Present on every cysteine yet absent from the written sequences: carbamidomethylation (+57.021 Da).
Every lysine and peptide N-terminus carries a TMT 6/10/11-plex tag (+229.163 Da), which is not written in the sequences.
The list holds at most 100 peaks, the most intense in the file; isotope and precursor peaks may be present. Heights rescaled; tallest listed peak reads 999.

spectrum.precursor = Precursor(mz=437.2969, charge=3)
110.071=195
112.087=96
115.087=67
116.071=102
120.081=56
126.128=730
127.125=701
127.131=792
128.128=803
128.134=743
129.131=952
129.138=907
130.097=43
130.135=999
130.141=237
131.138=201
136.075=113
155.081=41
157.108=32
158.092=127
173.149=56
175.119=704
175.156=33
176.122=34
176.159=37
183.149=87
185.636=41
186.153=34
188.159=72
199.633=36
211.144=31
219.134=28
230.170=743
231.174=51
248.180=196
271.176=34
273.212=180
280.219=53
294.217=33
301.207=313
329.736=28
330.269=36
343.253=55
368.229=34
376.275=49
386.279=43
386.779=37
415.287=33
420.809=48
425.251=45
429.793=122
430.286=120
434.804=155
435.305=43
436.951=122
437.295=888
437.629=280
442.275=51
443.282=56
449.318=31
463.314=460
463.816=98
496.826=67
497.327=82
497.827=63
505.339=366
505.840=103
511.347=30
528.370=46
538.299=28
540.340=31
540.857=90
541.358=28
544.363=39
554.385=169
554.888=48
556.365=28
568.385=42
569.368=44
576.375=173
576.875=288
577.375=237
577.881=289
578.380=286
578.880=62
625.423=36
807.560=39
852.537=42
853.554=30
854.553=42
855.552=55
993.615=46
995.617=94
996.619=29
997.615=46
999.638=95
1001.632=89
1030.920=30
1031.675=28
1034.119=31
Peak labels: 175.119 (y1), 442.275 (y4), 505.339 (y7^2), 301.207 (b1), 511.347 (b3), 434.804 (b4^2), 463.314 (b5^2), 568.385 (b7^2), 157.108 (y1-H2O), 158.092 (y1-NH3), 271.176 (y2-NH3), 368.229 (y3-NH3), 425.251 (y4-NH3), 496.826 (y7-NH3^2), 273.212 (a1), 437.295 (prec^3), 528.370 (internal LKG), 625.423 (internal PLKG), 112.087 (Imm-R-NH3), 230.170 (cleaved tag), 126.128 (tag reporter), 127.125 (tag reporter), 127.131 (tag reporter), 128.128 (tag reporter), 128.134 (tag reporter), 129.131 (tag reporter), 129.138 (tag reporter), 130.135 (tag reporter), 130.141 (tag reporter), 131.138 (tag reporter), 176.122 (y1+i), 231.174 (cleaved tag+i), 435.305 (b4^2+i), 437.629 (prec^3+i), 463.816 (b5^2+i), 497.327 (y7-NH3^2+i), 497.827 (y7-NH3^2+2i), 505.840 (y7^2+i)
Suggested sequence: APLKGPLR, probability 99%
Chemical formula: C55[13C]8H110N14[15N]2O13 | Theoretical neutral mass: 1308.8647 Da | Precursor mass error: +3.2 ppm | Source protein: Protein MAK16 homolog (Mak16, Q8BGS0) | Residues: 266-273 | Neutral mass: 1308.869 Da

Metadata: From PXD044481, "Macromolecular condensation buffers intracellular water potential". Sample organism: Mus musculus. Primary mouse lung fibroblasts were adapted for two weeks to different temperatures and medium osmolarities to study proteome and phosphoproteome adaptation to changes in water potential. Ten samples (five conditions in duplicate) were TMT-labelled, pooled and fractionated. Experimental condition: material: primary lung fibroblasts; tmt channels: control, hypoosmotic, hyperosmotic, low temperature, high temperature (duplicates) mixed in one run. The protein sample was treated with trypsin for digestion. Spectra were recorded on Q Exactive using HCD fragmentation.